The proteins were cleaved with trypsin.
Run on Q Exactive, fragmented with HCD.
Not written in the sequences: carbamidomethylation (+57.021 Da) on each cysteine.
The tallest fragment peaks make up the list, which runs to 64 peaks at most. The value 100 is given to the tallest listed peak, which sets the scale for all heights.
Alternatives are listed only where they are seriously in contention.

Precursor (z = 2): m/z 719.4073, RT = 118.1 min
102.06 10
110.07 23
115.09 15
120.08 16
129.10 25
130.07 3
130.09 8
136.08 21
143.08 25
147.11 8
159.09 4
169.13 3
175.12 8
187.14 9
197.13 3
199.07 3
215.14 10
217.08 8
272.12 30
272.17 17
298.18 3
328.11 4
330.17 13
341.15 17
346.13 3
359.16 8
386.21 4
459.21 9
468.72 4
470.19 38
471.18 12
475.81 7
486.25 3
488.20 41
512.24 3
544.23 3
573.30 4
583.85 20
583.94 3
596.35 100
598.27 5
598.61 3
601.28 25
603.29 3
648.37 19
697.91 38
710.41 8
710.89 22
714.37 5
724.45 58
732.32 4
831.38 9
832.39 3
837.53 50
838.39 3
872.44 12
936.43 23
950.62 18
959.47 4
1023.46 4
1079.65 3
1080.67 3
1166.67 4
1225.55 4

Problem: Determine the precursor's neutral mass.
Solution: Using (m/z − 1.00728) × 2, the mass is 1436.800 Da.

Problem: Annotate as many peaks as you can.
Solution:
175.12  y1 +R
272.17  y2 +P
386.21  y3 +N
596.35  y5 +PI
724.45  y6 +K
837.53  y7 +I
950.62  y8 +L
475.81  y8^2
1079.65  y9 +E
1166.67  y10 +S
583.85  y10^2
648.37  y11^2 +E
143.08  b1 +[Carbamyl]-V
272.12  b2 +E
359.16  b3 +S
488.20  b4 +E
601.28  b5 +L
714.37  b6 +I
341.15  b3-18
470.19  b4-18
115.09  a1
710.41  p-18^2
710.89  p-17^2
199.07  internal-ES-18
217.08  internal-ES
328.11  internal-ESE-18
330.17  internal-SEL
346.13  internal-ESE
459.21  internal-ESEL
102.06  imm. E

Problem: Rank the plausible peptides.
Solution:
* [Carbamyl]-VESELIKPINPR | 90%